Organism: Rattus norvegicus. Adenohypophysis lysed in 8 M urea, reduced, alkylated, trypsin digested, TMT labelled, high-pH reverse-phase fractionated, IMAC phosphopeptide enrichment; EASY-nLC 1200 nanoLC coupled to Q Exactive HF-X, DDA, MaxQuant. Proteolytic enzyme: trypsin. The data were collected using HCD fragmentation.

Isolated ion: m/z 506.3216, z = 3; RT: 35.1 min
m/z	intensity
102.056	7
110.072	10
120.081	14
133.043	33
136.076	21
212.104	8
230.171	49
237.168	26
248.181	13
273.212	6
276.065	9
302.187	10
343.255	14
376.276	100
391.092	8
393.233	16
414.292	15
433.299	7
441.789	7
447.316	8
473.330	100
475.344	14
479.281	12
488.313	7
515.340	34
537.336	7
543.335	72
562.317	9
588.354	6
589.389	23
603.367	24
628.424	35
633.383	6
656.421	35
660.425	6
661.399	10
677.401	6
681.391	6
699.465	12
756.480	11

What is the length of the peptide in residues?
It contains 11 residues.

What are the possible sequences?
[TMT6plex]-ATIIAGTANVK[TMT6plex]
Confidence: 0.98

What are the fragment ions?
230.171: tag ion, 273.212: a1, 376.276: y1, 475.344: y2, 515.340: b3, 589.389: y3, 628.424: b4, 660.425: y4, 699.465: b5, 756.480: b6

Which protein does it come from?
Golgin subfamily A member 5 (Golga5, Q3ZU82), residues 75 to 85.

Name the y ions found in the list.
y1, y2, y3 and y4.